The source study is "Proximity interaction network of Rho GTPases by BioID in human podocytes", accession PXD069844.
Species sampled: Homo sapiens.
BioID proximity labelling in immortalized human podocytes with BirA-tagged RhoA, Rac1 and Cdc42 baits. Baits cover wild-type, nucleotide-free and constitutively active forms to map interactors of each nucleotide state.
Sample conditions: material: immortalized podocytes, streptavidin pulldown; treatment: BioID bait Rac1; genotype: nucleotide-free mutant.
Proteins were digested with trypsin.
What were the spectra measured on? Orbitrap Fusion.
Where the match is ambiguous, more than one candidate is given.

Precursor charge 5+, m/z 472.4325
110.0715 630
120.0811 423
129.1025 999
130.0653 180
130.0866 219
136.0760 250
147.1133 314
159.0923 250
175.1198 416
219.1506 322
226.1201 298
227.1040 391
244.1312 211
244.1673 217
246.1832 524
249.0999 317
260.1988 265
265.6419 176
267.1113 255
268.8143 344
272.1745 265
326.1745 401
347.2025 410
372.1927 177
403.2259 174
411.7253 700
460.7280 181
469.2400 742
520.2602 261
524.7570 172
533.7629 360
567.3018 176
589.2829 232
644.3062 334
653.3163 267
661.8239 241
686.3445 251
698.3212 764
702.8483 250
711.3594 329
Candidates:
#1 DKQWLEHVQQEDEHQRPR (almost certain, 99%)
Mods: none | Intensity explained: 56% | Cleavages seen: 12 of 17 | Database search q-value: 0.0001 | Protein's organism: Homo sapiens | Neutral mass: 2357.126 Da | Residues whose order the peaks leave open: D1-K2, W4-E6, H14-Q15
Ion assignments:
  110.0715 Imm-H
  159.0923 Imm-W
  175.1198 y1
  226.1201 b2-H2O
  227.1040 b2-NH3
  244.1312 b2
  249.0999 int(EH-H2O)
  267.1113 int(EH)
  272.1745 y2
  347.2025 y5++
  372.1927 b3
  411.7253 y6++
  460.7280 y7-NH3++
  469.2400 y7++
  520.2602 y12+++
  524.7570 y8-H2O++
  533.7629 y8++
  589.2829 y9-NH3++
  644.3062 b15+++
  653.3163 y10-NH3++
  661.8239 y10++
  702.8483 y11-NH3++
  711.3594 y11++